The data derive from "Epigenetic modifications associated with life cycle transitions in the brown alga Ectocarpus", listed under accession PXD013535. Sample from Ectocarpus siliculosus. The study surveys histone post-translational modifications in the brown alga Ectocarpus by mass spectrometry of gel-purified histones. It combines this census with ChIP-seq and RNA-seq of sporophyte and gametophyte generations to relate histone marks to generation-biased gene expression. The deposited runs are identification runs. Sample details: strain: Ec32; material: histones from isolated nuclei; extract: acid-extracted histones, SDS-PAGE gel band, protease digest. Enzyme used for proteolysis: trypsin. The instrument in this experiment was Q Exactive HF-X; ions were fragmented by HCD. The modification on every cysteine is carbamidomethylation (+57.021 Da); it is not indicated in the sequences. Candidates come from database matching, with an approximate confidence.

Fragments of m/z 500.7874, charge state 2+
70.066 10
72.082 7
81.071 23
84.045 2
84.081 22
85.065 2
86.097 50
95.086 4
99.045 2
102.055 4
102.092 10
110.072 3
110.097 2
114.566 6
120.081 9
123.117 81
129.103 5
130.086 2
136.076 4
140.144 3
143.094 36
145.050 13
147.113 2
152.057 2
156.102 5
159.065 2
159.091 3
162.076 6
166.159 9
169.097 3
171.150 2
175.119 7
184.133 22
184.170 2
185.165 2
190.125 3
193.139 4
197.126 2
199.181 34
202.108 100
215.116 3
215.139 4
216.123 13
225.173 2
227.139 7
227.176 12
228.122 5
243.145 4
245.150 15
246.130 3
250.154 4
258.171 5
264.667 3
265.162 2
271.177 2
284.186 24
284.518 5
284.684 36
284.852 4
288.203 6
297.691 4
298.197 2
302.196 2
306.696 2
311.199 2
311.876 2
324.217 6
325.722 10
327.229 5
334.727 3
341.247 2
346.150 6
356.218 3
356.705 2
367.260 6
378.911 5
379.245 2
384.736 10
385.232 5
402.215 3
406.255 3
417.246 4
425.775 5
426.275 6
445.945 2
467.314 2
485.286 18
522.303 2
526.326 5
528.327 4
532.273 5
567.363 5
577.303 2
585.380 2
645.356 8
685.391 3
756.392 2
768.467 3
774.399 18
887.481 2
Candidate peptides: {"LLEIDELR": 0.99}
Modified residues: none
Chemical formula: C44H77N11O15
Monoisotopic mass: 999.5601 Da
Explained intensity: 19%
Cleavages seen: 7 of 7
Residues the ladder does not order: none
Assigned peaks:
84.05 → imm. E-H2O
86.10 → imm. L/I
102.06 → imm. E
175.12 → y1
199.18 → a2
227.18 → b2
271.18 → y2-NH3
288.20 → y2
356.22 → b3
417.25 → y3
532.27 → y4
645.36 → y5
756.39 → y6-H2O
774.40 → y6
887.48 → y7